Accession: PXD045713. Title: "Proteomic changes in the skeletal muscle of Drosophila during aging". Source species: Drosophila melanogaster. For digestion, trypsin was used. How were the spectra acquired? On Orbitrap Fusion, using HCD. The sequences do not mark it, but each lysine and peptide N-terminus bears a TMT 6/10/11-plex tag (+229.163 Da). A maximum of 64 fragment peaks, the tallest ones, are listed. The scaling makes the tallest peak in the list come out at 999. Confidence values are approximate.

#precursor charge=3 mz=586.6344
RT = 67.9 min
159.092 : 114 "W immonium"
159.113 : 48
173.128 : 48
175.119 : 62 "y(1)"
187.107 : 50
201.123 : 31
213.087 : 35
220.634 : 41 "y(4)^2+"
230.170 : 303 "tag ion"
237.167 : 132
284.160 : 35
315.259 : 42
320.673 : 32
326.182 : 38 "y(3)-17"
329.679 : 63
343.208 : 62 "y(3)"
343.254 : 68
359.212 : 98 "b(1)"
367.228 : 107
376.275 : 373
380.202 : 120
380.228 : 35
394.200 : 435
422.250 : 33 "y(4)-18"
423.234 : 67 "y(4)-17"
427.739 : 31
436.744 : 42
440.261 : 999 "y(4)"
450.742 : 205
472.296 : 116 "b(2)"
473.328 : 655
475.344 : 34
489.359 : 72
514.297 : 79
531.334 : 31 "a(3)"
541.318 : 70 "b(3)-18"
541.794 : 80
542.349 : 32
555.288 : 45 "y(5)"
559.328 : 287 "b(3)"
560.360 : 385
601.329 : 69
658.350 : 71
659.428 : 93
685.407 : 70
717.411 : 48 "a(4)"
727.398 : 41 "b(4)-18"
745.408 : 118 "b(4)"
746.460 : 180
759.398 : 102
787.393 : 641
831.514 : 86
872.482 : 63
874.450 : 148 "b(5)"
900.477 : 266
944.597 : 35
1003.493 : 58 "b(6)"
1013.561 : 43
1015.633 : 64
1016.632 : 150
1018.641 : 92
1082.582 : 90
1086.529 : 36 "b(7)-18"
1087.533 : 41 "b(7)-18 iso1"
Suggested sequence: ELSWEETVDPPAR
Confidence in the match: very high, 99%
Calculated monoisotopic mass: 1756.8835 Da
Order not fixed by the main ion series: T7-V8, P11-A12
Further peaks fit a co-eluting peptide: HFSGELLSVSPK (3+), giving y(1) 376.275, y(2) 473.328, b(2) 514.297, y(3) 560.360, b(3) 601.329, b(4) 658.350, y(4) 659.428, y(5) 746.460, b(5) 787.393, b(6) 900.477, b(7) 1013.561